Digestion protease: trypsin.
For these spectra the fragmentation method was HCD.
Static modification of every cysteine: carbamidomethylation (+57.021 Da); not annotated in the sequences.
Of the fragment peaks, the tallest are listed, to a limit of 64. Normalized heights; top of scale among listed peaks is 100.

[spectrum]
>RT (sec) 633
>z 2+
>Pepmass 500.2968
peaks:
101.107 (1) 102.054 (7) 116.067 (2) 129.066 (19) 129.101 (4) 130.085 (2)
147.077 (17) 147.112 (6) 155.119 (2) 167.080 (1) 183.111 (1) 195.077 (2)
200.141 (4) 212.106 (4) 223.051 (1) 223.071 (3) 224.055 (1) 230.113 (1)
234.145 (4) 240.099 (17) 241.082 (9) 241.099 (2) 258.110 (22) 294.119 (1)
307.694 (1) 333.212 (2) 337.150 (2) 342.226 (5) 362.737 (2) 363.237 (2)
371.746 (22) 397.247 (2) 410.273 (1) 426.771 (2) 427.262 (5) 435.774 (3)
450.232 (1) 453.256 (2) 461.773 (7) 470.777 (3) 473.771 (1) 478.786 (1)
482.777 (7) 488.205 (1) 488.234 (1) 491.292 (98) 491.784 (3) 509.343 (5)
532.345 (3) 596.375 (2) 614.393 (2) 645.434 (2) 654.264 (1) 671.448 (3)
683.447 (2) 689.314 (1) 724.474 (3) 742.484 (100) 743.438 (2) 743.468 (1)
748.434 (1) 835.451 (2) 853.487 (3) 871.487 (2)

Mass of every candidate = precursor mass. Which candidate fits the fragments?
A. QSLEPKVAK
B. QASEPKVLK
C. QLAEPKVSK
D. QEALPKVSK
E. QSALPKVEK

Which one? D, QEALPKVSK. Count of matched b and y ions: 2 for A, 2 for B, 4 for C, 8 for D and 2 for E.

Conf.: 0.95
Fragment matches: 147.112 -> y1 +K, 234.145 -> y2 +S, 333.212 -> y3 +V, 671.448 -> y6 +LPK, 742.484 -> y7 +A, 371.746 -> y7^2+, 258.110 -> b2 +QE, 853.487 -> b8, 129.101 -> y1-18, 130.085 -> y1-17, 724.474 -> y7-18, 362.737 -> y7-18^2+, 363.237 -> y7-17^2+, 427.262 -> y8-18^2+, 240.099 -> b2-18, 241.082 -> b2-17, 748.434 -> b7-18, 230.113 -> a2, 491.292 -> precursor-18^2+, 491.784 -> precursor-17^2+, 101.107 -> imm. K, 102.054 -> imm. E